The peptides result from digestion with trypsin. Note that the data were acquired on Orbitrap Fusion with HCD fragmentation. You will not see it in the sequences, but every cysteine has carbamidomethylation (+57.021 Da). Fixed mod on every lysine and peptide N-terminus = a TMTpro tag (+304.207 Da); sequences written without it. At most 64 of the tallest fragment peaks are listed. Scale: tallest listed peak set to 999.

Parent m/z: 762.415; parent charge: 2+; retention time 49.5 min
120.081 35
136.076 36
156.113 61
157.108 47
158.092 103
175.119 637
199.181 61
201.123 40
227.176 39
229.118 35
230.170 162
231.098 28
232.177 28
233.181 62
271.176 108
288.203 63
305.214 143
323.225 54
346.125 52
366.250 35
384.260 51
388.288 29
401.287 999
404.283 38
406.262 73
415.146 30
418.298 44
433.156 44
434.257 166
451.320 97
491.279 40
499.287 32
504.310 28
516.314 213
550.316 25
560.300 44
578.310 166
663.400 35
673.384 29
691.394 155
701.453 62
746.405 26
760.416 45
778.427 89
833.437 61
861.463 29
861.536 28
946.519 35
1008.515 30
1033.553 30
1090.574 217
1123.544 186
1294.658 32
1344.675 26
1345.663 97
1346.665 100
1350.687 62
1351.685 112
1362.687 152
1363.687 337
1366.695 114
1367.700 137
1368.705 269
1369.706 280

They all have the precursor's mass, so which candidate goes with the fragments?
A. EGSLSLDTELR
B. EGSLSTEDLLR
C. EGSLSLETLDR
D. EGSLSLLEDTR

EGSLSTEDLLR, listed as B.

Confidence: almost certain, 99%
Ions assigned: 157.108: y(1)-18 | 158.092: y(1)-17 | 175.119: y(1) | 199.181: internal-LL-28 | 201.123: internal-SL | 227.176: internal-LL | 229.118: internal-DL | 231.098: internal-TE | 271.176: y(2)-17 | 288.203: y(2) | 305.214: cleaved tag | 346.125: internal-TED | 384.260: y(3)-17 | 401.287: y(3) | 406.262: a(1) | 433.156: internal-STED | 434.257: b(1) | 491.279: b(2) | 499.287: y(4)-17 | 516.314: y(4) | 550.316: a(3) | 560.300: b(3)-18 | 578.310: b(3) | 663.400: a(4) | 673.384: b(4)-18 | 691.394: b(4) | 746.405: y(6) | 760.416: b(5)-18 | 778.427: b(5) | 833.437: y(7) | 861.463: b(6)-18 | 946.519: y(8) | 1008.515: b(7) | 1033.553: y(9) | 1090.574: y(10) | 1123.544: b(8)